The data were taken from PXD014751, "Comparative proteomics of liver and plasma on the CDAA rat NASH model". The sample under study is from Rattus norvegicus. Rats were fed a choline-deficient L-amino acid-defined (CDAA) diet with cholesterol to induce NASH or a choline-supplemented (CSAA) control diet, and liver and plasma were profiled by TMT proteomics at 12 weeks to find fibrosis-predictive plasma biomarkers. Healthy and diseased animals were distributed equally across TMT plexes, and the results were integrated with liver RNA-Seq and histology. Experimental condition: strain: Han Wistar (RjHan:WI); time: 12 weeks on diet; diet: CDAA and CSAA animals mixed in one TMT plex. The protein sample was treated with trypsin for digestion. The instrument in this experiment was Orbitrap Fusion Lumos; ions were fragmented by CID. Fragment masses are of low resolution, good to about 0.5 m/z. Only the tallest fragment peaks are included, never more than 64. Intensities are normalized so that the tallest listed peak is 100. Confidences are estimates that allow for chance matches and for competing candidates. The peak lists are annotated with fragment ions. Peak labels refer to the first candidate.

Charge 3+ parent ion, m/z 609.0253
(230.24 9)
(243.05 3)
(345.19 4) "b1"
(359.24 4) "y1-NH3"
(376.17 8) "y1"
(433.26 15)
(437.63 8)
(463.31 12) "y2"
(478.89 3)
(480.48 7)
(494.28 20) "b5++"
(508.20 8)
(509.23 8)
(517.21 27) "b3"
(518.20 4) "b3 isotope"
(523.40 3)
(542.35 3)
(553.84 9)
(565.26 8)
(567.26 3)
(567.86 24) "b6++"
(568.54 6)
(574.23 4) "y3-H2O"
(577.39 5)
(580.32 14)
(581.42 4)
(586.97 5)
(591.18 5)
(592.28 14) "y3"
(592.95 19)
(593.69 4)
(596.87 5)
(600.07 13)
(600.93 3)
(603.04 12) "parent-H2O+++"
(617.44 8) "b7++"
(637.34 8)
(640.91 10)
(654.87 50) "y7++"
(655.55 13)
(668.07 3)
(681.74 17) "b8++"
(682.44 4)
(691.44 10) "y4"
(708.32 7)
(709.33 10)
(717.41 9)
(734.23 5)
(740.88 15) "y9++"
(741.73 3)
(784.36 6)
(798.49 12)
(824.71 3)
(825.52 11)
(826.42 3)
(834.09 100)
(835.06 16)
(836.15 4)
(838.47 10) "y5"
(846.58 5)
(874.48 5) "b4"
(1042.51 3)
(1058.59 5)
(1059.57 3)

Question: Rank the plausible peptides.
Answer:
1. [+229.1629]-DGDK[+229.1629]IFVESK[+229.1629]	0.99

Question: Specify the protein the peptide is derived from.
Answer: Tubulin-specific chaperone cofactor E-like protein (Tbcel, Q5PQJ7), residues 413 to 422.